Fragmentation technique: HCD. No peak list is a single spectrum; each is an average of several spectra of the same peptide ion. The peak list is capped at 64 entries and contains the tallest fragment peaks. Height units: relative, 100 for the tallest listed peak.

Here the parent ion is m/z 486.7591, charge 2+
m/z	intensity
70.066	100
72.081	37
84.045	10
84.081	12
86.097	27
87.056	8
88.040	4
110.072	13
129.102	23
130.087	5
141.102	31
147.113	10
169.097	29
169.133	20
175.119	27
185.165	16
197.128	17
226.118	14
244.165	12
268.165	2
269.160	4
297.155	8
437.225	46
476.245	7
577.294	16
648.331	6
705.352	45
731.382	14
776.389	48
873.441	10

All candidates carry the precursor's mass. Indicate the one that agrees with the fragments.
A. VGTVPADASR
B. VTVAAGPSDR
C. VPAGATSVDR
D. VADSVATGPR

Candidate C, VPAGATSVDR. Tally of matched b and y ions: 3 for A, 3 for B, 10 for C and 3 for D.

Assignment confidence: very high
Annotation: 175.119 (y1+), 476.245 (y4+), 577.294 (y5+), 648.331 (y6+), 705.352 (y7+), 776.389 (y8+), 873.441 (y9+), 437.225 (y9++), 197.128 (b2+), 268.165 (b3+), 169.133 (a2+), 141.102 (internal-PA-CO), 169.097 (internal-PA), 226.118 (internal-PAG), 297.155 (internal-PAGA), 70.066 (imm. P), 72.081 (imm. V), 88.040 (imm. D)